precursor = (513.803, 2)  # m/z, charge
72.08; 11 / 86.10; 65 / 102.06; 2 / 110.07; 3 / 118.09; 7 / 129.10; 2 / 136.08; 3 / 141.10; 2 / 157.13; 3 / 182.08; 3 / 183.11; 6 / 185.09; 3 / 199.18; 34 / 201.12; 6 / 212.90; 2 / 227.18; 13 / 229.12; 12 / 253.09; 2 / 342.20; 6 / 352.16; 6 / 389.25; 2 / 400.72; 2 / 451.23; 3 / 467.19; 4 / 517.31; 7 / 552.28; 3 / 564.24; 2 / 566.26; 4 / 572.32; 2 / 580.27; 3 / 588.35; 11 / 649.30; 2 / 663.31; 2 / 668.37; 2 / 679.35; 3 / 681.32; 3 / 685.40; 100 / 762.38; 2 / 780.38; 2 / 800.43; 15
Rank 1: LLDPAQRTL
Confidence: confident
Next best: none in contention
Modifications: none
Formula: C45H79N13O14
Monoisotopic mass: 1025.5869 Da
Interpreted peaks: L/I immonium = 86.10; a2 = 199.18; int. LD-CO = 201.12; b2 = 227.18; int. LD = 229.12; b3 = 342.20; y3 = 389.25; y7 2+ = 400.72; y4 = 517.31; y5 = 588.35; y6-NH3 = 668.37; y6 = 685.40; y7 = 800.43

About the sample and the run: The sample was sourced from Homo sapiens. These are peptides measured without any protease digest. Spectra were acquired on orbitrap.